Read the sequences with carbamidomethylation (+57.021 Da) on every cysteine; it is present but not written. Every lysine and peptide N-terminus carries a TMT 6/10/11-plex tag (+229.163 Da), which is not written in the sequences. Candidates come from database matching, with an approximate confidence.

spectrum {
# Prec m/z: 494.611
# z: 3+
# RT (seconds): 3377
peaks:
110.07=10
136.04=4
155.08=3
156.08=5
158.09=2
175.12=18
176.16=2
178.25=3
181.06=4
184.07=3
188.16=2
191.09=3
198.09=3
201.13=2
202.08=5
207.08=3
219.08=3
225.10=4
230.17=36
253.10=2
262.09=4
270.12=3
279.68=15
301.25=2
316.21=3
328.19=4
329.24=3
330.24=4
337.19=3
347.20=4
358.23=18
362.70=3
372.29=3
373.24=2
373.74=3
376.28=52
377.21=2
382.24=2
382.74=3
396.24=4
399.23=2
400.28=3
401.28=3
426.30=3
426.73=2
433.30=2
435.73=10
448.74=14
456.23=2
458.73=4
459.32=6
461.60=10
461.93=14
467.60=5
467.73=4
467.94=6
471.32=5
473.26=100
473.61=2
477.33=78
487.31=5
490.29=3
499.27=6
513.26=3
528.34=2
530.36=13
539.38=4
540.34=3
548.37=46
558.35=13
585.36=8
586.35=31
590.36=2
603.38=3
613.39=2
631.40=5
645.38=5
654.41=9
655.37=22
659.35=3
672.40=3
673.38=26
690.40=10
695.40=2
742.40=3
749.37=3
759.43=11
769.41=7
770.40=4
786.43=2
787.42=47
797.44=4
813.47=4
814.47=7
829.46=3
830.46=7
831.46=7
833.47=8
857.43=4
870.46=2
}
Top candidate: QDISNM[Oxidation]ATK
Confidence: firm, 99%
Share of listed intensity explained: 64%; Bonds covered: 8 of 8; Species: Desulfitobacterium hafniense; Observed mass: 1480.811 Da; Order not shown by the fragments: none
Interpreted peaks: 184.07 internal SN-H2O; 191.09 internal M[Oxidation]A-CO; 201.13 internal IS; 202.08 internal SN; 219.08 internal M[Oxidation]A; 230.17 cleaved tag; 262.09 internal NM[Oxidation]; 330.24 a1; 337.19 y7^3; 358.23 b1; 376.28 y1; 448.74 y6^2; 456.23 b2-NH3; 459.32 y2-H2O; 473.26 b2; 477.33 y2; 530.36 y3-H2O; 548.37 y3; 558.35 a3; 586.35 b3; 631.40 y4-CH4SO; 645.38 a4; 655.37 b4-H2O; 673.38 b4; 695.40 y4; 759.43 a5; 769.41 b5-H2O; 770.40 b5-NH3; 787.42 b5; 870.46 b6-CH4SO

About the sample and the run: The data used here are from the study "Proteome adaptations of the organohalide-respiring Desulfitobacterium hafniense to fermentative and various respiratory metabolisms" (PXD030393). The sample material stems from Desulfitobacterium hafniense DCB-2. Experimental condition: strain: DCB-2; material: cells; extract: OFF-Gel peptide fraction; fraction: 06. Digestion: trypsin. Acquisition: HCD on Orbitrap Fusion Lumos.